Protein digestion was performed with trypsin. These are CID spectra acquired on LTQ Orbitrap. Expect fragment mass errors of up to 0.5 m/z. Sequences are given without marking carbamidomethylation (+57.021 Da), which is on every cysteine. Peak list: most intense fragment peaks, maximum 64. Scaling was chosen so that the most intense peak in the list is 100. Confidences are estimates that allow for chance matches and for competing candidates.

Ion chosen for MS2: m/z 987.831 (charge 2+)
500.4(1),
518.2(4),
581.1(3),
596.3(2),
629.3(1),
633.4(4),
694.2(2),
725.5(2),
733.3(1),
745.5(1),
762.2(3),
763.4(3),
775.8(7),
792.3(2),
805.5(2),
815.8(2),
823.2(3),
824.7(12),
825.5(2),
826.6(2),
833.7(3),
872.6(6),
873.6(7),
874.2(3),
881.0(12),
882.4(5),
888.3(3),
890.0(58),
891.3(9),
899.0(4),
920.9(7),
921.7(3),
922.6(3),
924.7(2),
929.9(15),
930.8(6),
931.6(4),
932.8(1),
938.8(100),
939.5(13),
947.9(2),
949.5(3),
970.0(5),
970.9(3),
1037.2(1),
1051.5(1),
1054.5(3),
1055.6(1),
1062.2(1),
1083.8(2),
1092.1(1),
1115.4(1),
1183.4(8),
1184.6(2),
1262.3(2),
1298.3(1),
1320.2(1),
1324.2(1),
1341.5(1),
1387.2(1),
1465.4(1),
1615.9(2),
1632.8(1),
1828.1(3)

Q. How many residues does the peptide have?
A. It contains 15 residues.

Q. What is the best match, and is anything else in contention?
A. (ac)-ADNS(ph)S(ph)DEYEEDNKEK (secure, 99%)

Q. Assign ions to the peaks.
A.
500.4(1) ?,
518.2(4) y4,
581.1(3) ?,
596.3(2) ?,
629.3(1) ?,
633.4(4) y5,
694.2(2) b6-H3PO4,
725.5(2) ?,
733.3(1) ?,
745.5(1) ?,
762.2(3) y6,
763.4(3) ?,
775.8(7) ?,
792.3(2) b6,
805.5(2) ?,
815.8(2) ?,
823.2(3) b7-H3PO4,
824.7(12) y13-H3PO4 2+,
825.5(2) ?,
826.6(2) ?,
833.7(3) ?,
872.6(6) ?,
873.6(7) ?,
874.2(3) ?,
881.0(12) ?,
882.4(5) y14-H3PO4 2+,
888.3(3) ?,
890.0(58) ?,
891.3(9) y7,
899.0(4) ?,
920.9(7) b7,
921.7(3) ?,
922.6(3) ?,
924.7(2) ?,
929.9(15) ?,
930.8(6) ?,
931.6(4) ?,
932.8(1) ?,
938.8(100) p-H3PO4 2+,
939.5(13) ?,
947.9(2) ?,
949.5(3) ?,
970.0(5) ?,
970.9(3) ?,
1037.2(1) ?,
1051.5(1) ?,
1054.5(3) y8,
1055.6(1) y8 M+1,
1062.2(1) ?,
1083.8(2) ?,
1092.1(1) ?,
1115.4(1) ?,
1183.4(8) y9,
1184.6(2) ?,
1262.3(2) ?,
1298.3(1) ?,
1320.2(1) ?,
1324.2(1) ?,
1341.5(1) ?,
1387.2(1) ?,
1465.4(1) ?,
1615.9(2) ?,
1632.8(1) ?,
1828.1(3) ?

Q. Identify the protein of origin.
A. Intraflagellar transport protein 46 homolog (Ift46, Q9DB07), residues 2 to 16.

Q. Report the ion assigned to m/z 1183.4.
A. m/z 1183.4 = y9; the last 9 residues (EYEEDNKEK), charge 1+.